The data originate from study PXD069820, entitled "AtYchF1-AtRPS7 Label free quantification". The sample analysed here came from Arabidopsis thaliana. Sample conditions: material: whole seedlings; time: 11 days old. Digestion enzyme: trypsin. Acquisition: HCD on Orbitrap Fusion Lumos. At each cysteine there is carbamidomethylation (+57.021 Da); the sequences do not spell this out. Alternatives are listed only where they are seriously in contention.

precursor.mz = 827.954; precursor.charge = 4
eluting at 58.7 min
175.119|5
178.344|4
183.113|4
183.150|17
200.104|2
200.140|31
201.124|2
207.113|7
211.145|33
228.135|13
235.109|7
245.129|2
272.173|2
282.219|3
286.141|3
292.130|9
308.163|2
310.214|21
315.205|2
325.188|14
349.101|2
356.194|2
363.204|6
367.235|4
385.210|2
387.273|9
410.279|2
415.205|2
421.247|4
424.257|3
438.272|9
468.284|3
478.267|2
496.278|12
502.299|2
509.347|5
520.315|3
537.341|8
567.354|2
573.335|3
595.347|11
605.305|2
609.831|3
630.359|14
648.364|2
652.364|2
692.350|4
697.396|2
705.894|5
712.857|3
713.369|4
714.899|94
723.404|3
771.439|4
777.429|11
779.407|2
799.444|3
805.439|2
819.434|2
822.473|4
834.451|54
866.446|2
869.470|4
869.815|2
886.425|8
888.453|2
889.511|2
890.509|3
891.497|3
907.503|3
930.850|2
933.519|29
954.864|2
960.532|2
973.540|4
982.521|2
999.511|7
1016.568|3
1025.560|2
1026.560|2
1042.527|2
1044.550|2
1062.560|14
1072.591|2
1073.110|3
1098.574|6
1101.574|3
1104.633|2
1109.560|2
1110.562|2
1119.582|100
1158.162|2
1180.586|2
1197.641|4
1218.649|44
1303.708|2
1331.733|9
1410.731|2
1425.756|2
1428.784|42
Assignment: YAGVGAAIEYAVLHLKVENIVVIGHSACGGIK
How sure: 90%
Intensity explained: 8%; Bonds covered: 13 of 31; Residues whose order the peaks leave open: Y1-A2, G5-A6, A7-I8, E9-V12, L13-I20, A27-K32
Ions assigned: 207.11 = a2 | 235.11 = b2 | 292.13 = b3 | 415.21 = y8^2 | 605.31 = y6 | 692.35 = y7 | 869.47 = y24^3 | 886.43 = y9 | 930.85 = y26^3 | 973.54 = y28^3 | 999.51 = y10 | 1025.56 = y30^3 | 1072.59 = y20^2 | 1098.57 = y11 | 1197.64 = y12 | 1303.71 = y24^2
Another precursor seems to contribute: NLPLVGEVGFGADLVR, charge 2, m/z 828.46; its peaks: 175.12 = y1 | 228.14 = b2 | 325.19 = b3 | 387.27 = y3 | 438.27 = b4 | 502.30 = y4 | 537.34 = b5 | 573.34 = y5 | 630.36 = y6 | 723.40 = b7 | 777.43 = y7 | 822.47 = b8 | 834.45 = y8 | 933.52 = y9 | 1026.56 = b10 | 1062.56 = y10 | 1119.58 = y11 | 1218.65 = y12 | 1331.73 = y13 | 1428.78 = y14